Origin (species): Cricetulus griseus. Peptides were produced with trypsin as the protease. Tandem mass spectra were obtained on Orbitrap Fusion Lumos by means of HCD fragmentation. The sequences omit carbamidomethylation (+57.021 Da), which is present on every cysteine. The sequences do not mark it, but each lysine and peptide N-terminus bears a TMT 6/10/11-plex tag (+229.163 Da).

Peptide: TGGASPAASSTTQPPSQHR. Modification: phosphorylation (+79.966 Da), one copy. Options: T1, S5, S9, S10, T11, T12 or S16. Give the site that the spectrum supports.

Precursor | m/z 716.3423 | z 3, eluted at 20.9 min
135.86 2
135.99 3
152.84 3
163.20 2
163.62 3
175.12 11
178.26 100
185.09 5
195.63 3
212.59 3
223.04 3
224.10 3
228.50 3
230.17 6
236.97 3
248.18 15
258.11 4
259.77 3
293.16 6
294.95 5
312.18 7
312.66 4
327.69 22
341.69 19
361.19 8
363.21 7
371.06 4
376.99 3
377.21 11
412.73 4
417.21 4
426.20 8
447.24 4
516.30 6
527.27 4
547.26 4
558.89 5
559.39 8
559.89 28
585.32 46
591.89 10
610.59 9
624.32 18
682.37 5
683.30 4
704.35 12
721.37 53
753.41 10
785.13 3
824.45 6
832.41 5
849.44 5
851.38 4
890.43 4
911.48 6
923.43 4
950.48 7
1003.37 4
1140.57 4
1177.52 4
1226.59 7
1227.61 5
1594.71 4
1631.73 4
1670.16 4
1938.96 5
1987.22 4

A fit to b4 at 516.30 and y15 at 1631.73 is obtained with S5 and not with T1. b5 at 683.30 and b7 at 851.38: consistent with S5, not with S9. ion(s): b5 at 683.30 and b7 at 851.38 | fits: S5 | does not fit: S10. The modification is located at S5, i.e. TGGAS[Phospho]PAASSTTQPPSQHR.

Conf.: 0.99
Peak assignments:
- y1 +R, 175.12
- y2 +H, 312.18
- y4 +SQ, 527.27
- y5 +P, 624.32
- y5^2, 312.66
- y6 +P, 721.37
- y6^2, 361.19
- y7 +Q, 849.44
- y8 +T, 950.48
- y15, 1631.73
- b4, 516.30
- b5 +S[Phospho], 683.30
- b7 +PA, 851.38
- y6-NH3, 704.35
- y7-NH3, 832.41
- b5-H3PO4, 585.32
- b6-H3PO4, 682.37
- b7-H3PO4, 753.41
- b8-H3PO4, 824.45
- b9-H3PO4, 911.48
- int(PPSQH), 547.26
- cleaved tag, 230.17